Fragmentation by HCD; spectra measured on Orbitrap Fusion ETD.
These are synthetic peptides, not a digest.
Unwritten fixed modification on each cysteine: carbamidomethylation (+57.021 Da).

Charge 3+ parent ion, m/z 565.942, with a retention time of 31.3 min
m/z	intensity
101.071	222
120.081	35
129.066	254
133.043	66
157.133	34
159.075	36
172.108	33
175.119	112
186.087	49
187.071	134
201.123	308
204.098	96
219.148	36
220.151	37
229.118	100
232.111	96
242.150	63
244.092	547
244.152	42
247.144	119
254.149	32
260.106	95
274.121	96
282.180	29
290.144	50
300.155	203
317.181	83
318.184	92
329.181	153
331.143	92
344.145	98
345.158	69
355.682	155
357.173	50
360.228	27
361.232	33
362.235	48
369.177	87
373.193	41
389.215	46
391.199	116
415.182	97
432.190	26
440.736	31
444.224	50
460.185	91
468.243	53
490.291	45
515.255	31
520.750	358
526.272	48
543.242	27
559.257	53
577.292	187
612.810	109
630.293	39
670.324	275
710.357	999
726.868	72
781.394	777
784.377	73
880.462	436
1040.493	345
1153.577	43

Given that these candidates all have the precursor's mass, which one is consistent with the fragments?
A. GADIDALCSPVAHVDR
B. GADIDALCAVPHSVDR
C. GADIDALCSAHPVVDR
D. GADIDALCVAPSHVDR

It is D, GADIDALCVAPSHVDR. Number of matched b and y ions: 18 for A, 19 for B, 17 for C and 22 for D.

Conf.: near certain
Annotation:
y6: 710.357
y7: 781.394
b3: 244.092
y8: 880.462
y9++: 520.750
y9: 1040.493
DI-CO internal: 201.123
y12++: 670.324
b2: 129.066
a2: 101.071
ADI internal: 300.155
y10++: 577.292
y6++: 355.682
a4: 329.181
AD internal: 187.071
y7++: 391.199
y1: 175.119
y11++: 612.810
DI internal: 229.118
DID internal: 344.145
ADID internal: 415.182
LC internal: 274.121
CV-CO internal: 232.111
CV internal: 260.106
CVA internal: 331.143
DALC internal: 460.185
y14++: 784.377
y13++: 726.868
ALC internal: 345.158
Imm-C(cam): 133.043
b4: 357.173
ALCV internal: 444.224
y2: 290.144
y4: 526.272
y3: 389.215
y10: 1153.577
LCV internal: 373.193
AD-CO internal: 159.075
y8++: 440.736
b6: 543.242